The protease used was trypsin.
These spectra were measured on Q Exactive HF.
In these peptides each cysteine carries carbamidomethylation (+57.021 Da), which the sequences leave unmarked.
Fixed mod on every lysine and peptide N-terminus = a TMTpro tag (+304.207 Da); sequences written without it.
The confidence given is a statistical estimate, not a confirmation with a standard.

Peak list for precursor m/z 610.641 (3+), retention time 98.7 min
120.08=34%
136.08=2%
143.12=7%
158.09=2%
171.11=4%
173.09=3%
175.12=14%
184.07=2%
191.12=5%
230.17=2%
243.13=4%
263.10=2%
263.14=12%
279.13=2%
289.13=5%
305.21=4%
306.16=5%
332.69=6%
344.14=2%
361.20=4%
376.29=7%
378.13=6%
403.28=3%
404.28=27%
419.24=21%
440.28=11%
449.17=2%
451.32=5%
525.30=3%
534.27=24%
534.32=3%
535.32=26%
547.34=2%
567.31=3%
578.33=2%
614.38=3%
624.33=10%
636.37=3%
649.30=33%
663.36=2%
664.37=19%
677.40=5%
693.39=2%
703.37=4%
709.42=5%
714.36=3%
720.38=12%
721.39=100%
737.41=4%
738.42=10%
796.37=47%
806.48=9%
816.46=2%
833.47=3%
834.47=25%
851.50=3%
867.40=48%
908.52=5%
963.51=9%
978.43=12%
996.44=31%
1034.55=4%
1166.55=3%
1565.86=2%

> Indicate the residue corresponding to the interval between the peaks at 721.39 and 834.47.
Gap of 113.08 observed, consistent with residue mass 113.08 for leucine or isoleucine (L/I).

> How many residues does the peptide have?
Number of residues: 13.

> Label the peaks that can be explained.
721.39 (b4), 867.40 (y7), 796.37 (y6), 120.08 (imm. F), 649.30 (y5), 996.44 (y8), 404.28 (b1), 535.32 (b2), 834.47 (b5), 534.27 (y4), 419.24 (y3), 664.37 (b3), 175.12 (y1), 978.43 (y8-H2O), 806.48 (a5), 963.51 (b6), 143.12 (int. GL-CO), 376.29 (a1), 378.13 (int. FDD), 306.16 (y2), 289.13 (y2-NH3), 305.21 (intact tag), 703.37 (b4-H2O), 243.13 (int. LE), 1034.55 (b7), 171.11 (int. GL), 636.37 (a3), 1166.55 (y10), 158.09 (y1-NH3), 263.10 (int. FD), 344.14 (int. DDL), 449.17 (int. AFDD), 693.39 (a4), 816.46 (b5-H2O)

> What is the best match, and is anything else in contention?
VMEGLEAFDDLMR 99%

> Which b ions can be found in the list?
b1, b2, b3, b4, b5, b6 and b7.

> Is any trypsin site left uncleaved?
None present.

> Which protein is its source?
Prostaglandin E synthase 2 (Ptges2, D4AE56), residues 342 to 354; the same sequence is also encoded elsewhere (other genes: 1).